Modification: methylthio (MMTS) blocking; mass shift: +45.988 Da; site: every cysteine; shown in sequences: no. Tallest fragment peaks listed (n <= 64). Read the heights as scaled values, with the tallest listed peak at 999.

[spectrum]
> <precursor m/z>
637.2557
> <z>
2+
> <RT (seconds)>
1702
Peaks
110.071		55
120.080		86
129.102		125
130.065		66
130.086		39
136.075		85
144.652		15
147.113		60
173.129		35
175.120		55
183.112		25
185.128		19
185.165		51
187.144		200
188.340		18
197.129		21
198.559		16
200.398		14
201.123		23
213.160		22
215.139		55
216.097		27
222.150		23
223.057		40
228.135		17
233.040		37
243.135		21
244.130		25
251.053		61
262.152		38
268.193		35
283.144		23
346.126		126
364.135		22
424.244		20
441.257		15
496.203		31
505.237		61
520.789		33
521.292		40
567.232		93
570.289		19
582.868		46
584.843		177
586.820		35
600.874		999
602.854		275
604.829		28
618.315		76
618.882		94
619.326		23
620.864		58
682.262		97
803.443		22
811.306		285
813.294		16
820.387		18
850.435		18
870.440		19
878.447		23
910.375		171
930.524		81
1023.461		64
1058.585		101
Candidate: CTLVEDACATR
Assignment confidence: very high
Other contenders: none
Modified residues: only the fixed ones; Monoisotopic mass: 1272.4971 Da; Error: -0.2 ppm; Backbone bonds with an ion: 7 of 10; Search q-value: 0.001; Precursor neutral mass: 1272.497 Da
Peak labels:
  811.306 y7
  910.375 y8
  346.126 b3-H2O
  682.262 y6
  567.232 y5
  1023.461 y9
  251.053 b2
  175.120 y1
  223.057 a2
  233.040 b2-H2O
  496.203 y4
  364.135 b3

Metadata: Cleaved with trypsin. The mass spectrometer used was Orbitrap Exploris 480, with HCD as the fragmentation method.